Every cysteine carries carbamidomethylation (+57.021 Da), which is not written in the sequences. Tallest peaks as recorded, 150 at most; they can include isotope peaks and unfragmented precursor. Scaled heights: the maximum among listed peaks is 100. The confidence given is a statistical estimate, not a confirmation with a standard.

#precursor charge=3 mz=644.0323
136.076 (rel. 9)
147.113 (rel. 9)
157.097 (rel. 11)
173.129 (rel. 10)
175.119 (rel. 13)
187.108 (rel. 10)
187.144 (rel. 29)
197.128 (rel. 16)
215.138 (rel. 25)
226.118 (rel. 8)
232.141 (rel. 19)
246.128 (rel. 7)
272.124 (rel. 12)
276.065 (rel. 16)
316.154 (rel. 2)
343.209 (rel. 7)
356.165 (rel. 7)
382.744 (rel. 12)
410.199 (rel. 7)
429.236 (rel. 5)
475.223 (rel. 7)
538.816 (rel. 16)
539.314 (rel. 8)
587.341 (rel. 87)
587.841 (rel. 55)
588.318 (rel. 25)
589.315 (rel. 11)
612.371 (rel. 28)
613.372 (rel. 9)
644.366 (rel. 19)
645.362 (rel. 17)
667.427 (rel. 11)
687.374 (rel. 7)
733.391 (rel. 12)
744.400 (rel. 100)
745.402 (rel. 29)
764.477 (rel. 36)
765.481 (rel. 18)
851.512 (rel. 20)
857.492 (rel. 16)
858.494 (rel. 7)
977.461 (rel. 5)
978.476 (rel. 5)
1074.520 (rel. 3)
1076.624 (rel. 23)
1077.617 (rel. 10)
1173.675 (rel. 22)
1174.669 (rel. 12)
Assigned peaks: 175.119 y1+ +R, 343.209 y3+ +PA, 667.427 y6+ +PVK, 764.477 y7+ +P, 382.744 y7++, 851.512 y8+ +S, 1076.624 y10+ +PQ, 538.816 y10++, 1173.675 y11+ +P, 587.341 y11++, 215.138 b2+ +LT, 429.236 b4+ +VD, 197.128 b2-H2O+, 187.144 a2+, 226.118 PQ internal, 539.314 y10++ iso1, 587.841 y11++ iso1, 765.481 y7+ iso1, 1174.669 y11+ iso1
Leading candidate: LTVDVQTPPQSPPVKPAR
Conf.: 99%
Modifications: none; Formula: C86H144N24O26; Error: +3.5 ppm; Matched intensity: 50%; Bond coverage: 9 of 17; Neutral mass: 1929.075 Da

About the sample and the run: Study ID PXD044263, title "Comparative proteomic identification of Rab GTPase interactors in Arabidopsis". Origin (species): Arabidopsis thaliana. Sample details: strain: Col-0; material: roots; treatment: naphthyl acetic acid; dose: 5 µM; time: 3 days after treatment (17 days growth); medium: 0.3x Murashige and Skoog, 1% sucrose, liquid; extract: anti-GFP co-immunoprecipitation of crosslinked microsomes. The protease used was trypsin. Mass spectrometer: Q Exactive.